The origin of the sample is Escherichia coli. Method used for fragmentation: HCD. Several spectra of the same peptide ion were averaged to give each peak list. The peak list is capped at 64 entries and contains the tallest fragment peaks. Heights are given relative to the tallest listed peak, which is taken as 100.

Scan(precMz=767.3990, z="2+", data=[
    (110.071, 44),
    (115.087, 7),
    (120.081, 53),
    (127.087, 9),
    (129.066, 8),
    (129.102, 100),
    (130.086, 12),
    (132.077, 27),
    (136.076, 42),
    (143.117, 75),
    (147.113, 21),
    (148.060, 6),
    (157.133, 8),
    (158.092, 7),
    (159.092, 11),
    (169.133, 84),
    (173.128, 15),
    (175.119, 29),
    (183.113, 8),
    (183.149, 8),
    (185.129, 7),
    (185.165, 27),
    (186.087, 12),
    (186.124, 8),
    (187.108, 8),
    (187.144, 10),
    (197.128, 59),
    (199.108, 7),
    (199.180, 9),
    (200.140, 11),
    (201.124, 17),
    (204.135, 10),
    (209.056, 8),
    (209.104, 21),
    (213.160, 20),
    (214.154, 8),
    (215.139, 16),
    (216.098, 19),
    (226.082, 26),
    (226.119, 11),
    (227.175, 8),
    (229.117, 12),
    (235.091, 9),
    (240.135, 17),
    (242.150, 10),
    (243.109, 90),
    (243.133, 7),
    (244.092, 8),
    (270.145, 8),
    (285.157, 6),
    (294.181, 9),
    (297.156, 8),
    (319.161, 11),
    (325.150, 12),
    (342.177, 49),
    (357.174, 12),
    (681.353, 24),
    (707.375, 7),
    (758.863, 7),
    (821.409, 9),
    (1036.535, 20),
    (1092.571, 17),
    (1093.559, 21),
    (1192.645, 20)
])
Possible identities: {"NQVVGTINF[Deamidated]QLDGK": "99%"}
Chemical formula: C67H108N18O23
Theoretical neutral mass: 1532.7835 Da
Intensity explained: 35%
Backbone bonds with an ion: 7 of 13
Protein: D-alanyl-D-alanine carboxypeptidase DacA (dacA, P0AEB2)
Location: 355-368
Taxon: Escherichia coli
Stretches of unproven order: N1-Q2, T6-L11
Labelled peaks:
147.11,y_1
204.14,y_2
319.16,y_3
1036.54,y_9
1093.56,y_10
243.11,b_2
342.18,b_3
129.10,y_1-18
130.09,y_1-17
186.12,y_2-18
187.11,y_2-17
226.08,b_2-17
325.15,b_3-17
357.17,QLD internal
120.08,imm F